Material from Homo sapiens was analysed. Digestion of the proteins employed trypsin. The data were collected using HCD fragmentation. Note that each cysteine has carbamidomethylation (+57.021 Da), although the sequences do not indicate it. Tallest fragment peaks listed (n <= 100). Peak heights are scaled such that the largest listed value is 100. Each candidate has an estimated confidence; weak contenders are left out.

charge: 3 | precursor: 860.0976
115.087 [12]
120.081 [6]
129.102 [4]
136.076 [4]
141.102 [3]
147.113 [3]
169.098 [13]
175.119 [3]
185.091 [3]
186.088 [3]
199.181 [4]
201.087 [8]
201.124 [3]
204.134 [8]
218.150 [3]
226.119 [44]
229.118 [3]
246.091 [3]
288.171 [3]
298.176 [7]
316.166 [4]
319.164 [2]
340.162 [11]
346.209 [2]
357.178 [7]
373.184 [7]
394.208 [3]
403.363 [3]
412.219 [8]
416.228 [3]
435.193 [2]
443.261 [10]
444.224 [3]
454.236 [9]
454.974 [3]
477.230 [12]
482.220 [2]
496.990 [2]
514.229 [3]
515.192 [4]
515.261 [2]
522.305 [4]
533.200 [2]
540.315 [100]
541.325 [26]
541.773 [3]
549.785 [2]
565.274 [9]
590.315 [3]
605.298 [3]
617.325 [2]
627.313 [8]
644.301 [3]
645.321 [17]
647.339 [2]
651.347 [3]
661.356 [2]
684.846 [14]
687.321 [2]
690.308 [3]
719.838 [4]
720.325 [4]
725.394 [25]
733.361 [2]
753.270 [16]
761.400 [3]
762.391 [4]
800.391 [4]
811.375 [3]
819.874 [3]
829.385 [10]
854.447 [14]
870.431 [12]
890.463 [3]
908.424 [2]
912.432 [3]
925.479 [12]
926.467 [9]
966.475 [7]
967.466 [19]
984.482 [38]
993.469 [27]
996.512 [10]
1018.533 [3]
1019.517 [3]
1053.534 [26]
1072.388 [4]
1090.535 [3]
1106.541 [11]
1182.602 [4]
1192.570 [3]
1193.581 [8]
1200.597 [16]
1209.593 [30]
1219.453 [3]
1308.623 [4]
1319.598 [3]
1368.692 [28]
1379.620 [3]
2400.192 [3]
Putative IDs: {"SPLPSYPGANPQPAFGAAEGQPPGAAK picked at isotope +1": "90%"}
PTMs: none
Monoisotopic mass: 2576.2660 Da
Share of listed intensity explained: 63%
Cleavages seen: 16 of 26
Order not shown by the fragments: S1-P2, P4-Y6, P7-A9, P11-Q12, P13-A14, A18-E19, G20-Q21, G24-A25
What each peak is: 147.113 is y1 +K | 218.150 is y2 +A | 346.209 is y4 +GA | 443.261 is y5 +P | 540.315 is y6 +P | 725.394 is y8 +GQ | 925.479 is y10 +AE | 996.512 is y11 +A | 1053.534 is y12 +G | 1200.597 is y13 +F | 1368.692 is y15 +PA | 684.846 is y15^2+ | 185.091 is b2 +SP | 298.176 is b3 +L | 645.321 is b6 +PSY | 870.431 is b9 +PGA | 984.482 is b10 +N | 1209.593 is b12 +PQ | 129.102 is y1-18 | 201.124 is y2-17 | 651.347 is y7-17 | 454.236 is y10-18^2+ | 1182.602 is y13-18 | 627.313 is b6-18 | 966.475 is b10-18 | 1192.570 is b12-17 | 617.325 is a6 | 141.102 is internal-PA-28 | 169.098 is internal-PA | 186.088 is internal-AN | 201.087 is internal-AE | 226.119 is internal-PQ | 316.166 is internal-PAF | 340.162 is internal-NPQ | 373.184 is internal-PAFG | 394.208 is internal-PQPA | 444.224 is internal-QPAF | 515.261 is internal-PAFGAA | 565.274 is internal-PGANPQ | 120.081 is Imm-F | 136.076 is Imm-Y | 1193.581 is b12-17 iso1